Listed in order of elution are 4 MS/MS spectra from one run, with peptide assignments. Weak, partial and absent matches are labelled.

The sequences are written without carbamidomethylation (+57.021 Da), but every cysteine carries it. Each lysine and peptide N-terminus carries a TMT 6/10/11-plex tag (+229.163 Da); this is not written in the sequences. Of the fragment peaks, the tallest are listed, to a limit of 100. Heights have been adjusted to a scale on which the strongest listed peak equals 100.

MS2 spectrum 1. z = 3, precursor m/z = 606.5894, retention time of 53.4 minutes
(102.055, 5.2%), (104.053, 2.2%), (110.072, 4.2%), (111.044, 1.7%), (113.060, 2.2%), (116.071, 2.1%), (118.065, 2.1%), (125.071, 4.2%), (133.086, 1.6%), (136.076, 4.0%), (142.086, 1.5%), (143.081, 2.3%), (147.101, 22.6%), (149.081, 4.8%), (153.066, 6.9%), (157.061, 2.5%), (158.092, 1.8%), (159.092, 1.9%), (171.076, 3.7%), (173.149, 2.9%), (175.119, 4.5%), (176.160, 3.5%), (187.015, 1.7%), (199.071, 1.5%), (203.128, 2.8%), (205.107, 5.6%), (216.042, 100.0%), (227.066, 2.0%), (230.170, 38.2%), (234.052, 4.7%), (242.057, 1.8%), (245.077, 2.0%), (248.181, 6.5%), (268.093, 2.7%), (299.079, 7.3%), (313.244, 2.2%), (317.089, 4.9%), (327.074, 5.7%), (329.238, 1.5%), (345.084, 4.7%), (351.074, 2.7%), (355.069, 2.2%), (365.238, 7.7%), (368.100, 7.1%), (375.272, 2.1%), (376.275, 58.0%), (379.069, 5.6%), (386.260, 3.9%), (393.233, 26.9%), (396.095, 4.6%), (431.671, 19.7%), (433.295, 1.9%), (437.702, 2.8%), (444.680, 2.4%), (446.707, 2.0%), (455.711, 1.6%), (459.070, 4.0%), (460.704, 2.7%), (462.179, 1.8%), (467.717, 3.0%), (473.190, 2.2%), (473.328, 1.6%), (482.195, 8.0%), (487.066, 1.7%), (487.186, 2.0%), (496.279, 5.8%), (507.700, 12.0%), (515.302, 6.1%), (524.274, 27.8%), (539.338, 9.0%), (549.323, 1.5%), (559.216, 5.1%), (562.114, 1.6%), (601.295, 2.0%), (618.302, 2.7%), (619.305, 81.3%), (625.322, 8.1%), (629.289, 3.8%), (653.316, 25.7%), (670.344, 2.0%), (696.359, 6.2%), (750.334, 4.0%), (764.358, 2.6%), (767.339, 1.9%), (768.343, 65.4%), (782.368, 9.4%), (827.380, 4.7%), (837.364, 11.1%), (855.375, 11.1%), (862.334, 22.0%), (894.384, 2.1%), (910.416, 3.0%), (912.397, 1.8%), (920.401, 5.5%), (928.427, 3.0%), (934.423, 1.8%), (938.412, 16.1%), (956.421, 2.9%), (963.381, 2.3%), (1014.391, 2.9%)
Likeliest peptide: YMEDSTY[+79.9663]Y[+79.9663]K - near certain, 99%
Calculated monoisotopic mass: 1816.7438 Da; Precursor error: +1.4 ppm; Measured neutral mass: 1816.746 Da; Residues the ladder does not order: none
Explained peaks:
376.275	y1
619.305	y2
862.334	y3
431.671	y3++
963.381	y4
482.195	y4++
393.233	b1
524.274	b2
653.316	b3
768.343	b4
855.375	b5
956.421	b6
601.295	y2-H2O
473.190	y4-H2O++
750.334	b4-H2O
837.364	b5-H2O
938.412	b6-H2O
365.238	a1
496.279	a2
625.322	a3
827.380	a5
928.427	a6
227.066	int. ED-H2O
245.077	int. ED
317.089	int. TY[+79.9663]-CO
327.074	int. TY[+79.9663]-H2O
345.084	int. TY[+79.9663]
459.070	int. Y[+79.9663]Y[+79.9663]-CO
487.066	int. Y[+79.9663]Y[+79.9663]
102.055	imm(E)
104.053	imm(M)
136.076	imm(Y)
216.042	imm(Y(ph))
230.170	cleaved tag

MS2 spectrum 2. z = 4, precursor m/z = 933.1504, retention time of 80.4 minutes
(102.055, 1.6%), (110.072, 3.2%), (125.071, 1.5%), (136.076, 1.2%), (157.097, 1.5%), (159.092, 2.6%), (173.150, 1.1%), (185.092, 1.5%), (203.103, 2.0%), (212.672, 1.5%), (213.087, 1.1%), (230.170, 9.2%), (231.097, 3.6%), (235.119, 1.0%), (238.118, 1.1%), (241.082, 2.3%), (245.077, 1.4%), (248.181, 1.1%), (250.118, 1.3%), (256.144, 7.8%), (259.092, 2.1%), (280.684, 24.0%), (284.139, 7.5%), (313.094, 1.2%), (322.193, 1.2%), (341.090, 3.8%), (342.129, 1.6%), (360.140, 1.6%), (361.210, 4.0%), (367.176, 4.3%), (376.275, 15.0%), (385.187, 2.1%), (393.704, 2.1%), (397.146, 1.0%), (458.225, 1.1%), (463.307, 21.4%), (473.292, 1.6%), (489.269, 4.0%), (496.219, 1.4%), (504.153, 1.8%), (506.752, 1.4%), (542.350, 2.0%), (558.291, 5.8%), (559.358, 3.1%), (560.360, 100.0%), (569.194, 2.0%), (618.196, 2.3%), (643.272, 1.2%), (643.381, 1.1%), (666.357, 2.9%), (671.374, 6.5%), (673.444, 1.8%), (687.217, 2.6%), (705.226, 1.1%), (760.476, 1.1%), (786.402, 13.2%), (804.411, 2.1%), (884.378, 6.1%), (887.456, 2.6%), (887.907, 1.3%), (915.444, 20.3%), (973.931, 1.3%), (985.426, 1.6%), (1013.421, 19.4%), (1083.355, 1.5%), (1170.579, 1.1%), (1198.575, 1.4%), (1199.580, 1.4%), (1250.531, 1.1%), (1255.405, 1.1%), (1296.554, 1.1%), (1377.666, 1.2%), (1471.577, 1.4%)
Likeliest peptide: MQS[+79.9663]LDEPWTEEEGDGSDHPYY[+79.9663]NSIPSK - toss-up, 50% / MQS[+79.9663]LDEPWTEEEGDGSDHPY[+79.9663]YNSIPSK - toss-up, 45%
Measured neutral mass: 3728.572 Da
Explained peaks for the first candidate:
376.275	y1
463.307	y2
560.360	y3
280.684	y3++
673.444	y4
760.476	y5
1377.666	y9
361.210	b1
489.269	b2
884.378	b5
1013.421	b6
1296.554	b8
542.350	y3-H2O
558.291	b3-H3PO4
671.374	b4-H3PO4
786.402	b5-H3PO4
915.444	b6-H3PO4
1198.575	b8-H3PO4
985.426	a6
157.097	int. PS-CO
185.092	int. PS
203.103	int. TE-CO
213.087	int. TE-H2O
231.097	int. TE
235.119	int. HP
241.082	int. EE-H2O
245.077	int. DE
256.144	int. PW-CO
259.092	int. EE
284.139	int. PW
342.129	int. DEP
360.140	int. TEE
367.176	int. PWT-H2O
385.187	int. PWT
397.146	int. GSDH
504.153	int. PYY[+79.9663]
618.196	int. PYY[+79.9663]N
643.272	int. PWTEE
705.226	int. PYY[+79.9663]NS
102.055	imm(E)
110.072	imm(H)
136.076	imm(Y)
159.092	imm(W)
230.170	cleaved tag
1199.580	b8-H3PO4 iso1

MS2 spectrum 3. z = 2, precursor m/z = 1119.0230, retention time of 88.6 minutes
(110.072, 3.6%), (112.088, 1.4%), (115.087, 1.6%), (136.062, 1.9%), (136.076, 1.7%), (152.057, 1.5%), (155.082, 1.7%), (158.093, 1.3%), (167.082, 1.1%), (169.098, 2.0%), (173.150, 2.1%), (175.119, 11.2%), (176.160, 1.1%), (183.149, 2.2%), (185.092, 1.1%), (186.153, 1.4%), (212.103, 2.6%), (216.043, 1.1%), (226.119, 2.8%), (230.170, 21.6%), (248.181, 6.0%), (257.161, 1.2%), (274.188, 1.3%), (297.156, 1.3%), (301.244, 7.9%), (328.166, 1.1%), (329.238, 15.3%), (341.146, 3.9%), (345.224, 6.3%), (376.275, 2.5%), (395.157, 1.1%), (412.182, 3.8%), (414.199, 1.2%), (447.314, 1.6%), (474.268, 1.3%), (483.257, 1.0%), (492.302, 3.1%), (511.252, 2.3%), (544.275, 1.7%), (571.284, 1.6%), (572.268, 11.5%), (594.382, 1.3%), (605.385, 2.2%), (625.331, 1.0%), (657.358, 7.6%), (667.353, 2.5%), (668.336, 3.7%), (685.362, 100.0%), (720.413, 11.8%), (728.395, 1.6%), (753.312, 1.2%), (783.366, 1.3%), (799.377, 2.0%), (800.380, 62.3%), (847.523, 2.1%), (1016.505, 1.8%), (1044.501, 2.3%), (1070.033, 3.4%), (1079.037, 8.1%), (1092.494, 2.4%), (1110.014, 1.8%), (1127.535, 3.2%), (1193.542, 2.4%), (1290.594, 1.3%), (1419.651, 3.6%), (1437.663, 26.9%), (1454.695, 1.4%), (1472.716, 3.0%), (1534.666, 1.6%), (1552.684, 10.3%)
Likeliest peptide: VY[+79.9663]IDPFTYEDPNEAVR - near certain, 98%
Calculated monoisotopic mass: 2236.0292 Da; Precursor error: +1.0 ppm; Measured neutral mass: 2236.031 Da; Residues the ladder does not order: I3-D4, P5-F6, Y8-E9, P11-N12
Explained peaks:
175.119	y1
274.188	y2
345.224	y3
474.268	y4
1092.494	y9
1193.542	y10
329.238	b1
572.268	b2
800.380	b4
1044.501	b6
1437.663	b9
1552.684	b10
158.093	y1-NH3
257.161	y2-NH3
571.284	y5-NH3
668.336	y6-NH3
783.366	y7-NH3
1127.535	b7-H2O
1290.594	b8-H2O
1419.651	b9-H2O
1534.666	b10-H2O
301.244	a1
544.275	a2
657.358	a3
1016.505	a6
1070.033	precursor-H3PO4++
1110.014	precursor-H2O++
212.103	int. PN
341.146	int. PNE
412.182	int. PNEA
414.199	int. NEAV
511.252	int. PNEAV
753.312	int. PFTYED
112.088	imm(R-NH3)
136.076	imm(Y)
216.043	imm(Y(ph))
230.170	cleaved tag

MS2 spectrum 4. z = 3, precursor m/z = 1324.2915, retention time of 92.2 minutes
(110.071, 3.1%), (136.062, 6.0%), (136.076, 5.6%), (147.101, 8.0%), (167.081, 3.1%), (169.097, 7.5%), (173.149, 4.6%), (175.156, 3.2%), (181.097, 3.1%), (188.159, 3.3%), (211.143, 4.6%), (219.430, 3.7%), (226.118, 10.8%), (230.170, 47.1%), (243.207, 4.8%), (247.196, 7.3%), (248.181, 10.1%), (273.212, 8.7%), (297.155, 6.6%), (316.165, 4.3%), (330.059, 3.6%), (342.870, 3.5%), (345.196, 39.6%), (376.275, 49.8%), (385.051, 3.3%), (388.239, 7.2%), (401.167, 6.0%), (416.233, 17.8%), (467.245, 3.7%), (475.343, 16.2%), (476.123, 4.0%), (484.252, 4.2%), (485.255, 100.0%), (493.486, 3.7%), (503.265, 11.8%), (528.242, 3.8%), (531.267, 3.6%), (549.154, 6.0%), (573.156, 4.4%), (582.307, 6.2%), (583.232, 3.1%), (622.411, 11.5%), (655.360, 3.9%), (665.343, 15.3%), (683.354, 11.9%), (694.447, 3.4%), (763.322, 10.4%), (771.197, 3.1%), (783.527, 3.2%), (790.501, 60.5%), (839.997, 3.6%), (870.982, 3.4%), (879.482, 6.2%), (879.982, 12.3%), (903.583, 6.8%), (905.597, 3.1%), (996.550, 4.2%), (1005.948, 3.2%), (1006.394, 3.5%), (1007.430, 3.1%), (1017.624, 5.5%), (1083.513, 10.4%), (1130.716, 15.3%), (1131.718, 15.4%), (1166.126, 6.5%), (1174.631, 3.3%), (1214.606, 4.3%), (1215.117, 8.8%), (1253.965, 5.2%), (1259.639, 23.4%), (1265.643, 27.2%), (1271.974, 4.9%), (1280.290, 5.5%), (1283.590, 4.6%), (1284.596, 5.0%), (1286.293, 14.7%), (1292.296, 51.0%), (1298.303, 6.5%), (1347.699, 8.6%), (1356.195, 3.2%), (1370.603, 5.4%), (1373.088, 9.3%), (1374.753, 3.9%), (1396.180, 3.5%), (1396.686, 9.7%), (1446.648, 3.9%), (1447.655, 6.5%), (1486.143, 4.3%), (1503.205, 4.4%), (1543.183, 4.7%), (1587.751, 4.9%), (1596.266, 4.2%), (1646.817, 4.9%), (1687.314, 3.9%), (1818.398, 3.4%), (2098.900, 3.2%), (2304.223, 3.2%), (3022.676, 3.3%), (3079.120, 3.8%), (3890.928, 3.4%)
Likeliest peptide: DAS[+79.9663]PTPSTDAEYPANGSGADRIY[+79.9663]DLNIPAFVK - very likely, 90% / DASPT[+79.9663]PSTDAEYPANGSGADRIY[+79.9663]DLNIPAFVK - long shot, 5%
Calculated monoisotopic mass: 3969.8481 Da; Precursor error: +1.2 ppm; Measured neutral mass: 3969.853 Da; Residues the ladder does not order: P4-D20, R21-D24, P28-A29
Explained peaks for the first candidate:
376.275	y1
475.343	y2
622.411	y3
790.501	y5
903.583	y6
1017.624	y7
1130.716	y8
879.482	y12++
345.196	b1
416.233	b2
583.232	b3
485.255	b3-H3PO4
582.307	b4-H3PO4
683.354	b5-H3PO4
763.322	b5-H2O
1083.513	b9-H3PO4
1283.590	b11-H3PO4
1446.648	b12-H3PO4
388.239	a2
169.097	int. PA
211.143	int. IP
316.165	int. PAF
401.167	int. PSTD
136.076	imm(Y)
230.170	cleaved tag
879.982	y12++ iso1
1131.718	y8 iso1
1284.596	b11-H3PO4 iso1
1447.655	b12-H3PO4 iso1

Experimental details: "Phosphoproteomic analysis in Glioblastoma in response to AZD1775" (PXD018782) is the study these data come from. The sample was prepared from Homo sapiens. Sample details: strain: patient-derived xenograft line GBM84; material: glioblastoma xenograft tumour tissue; health: glioblastoma; method: TMT10plex labelling. Protease: trypsin. Which fragmentation method? HCD.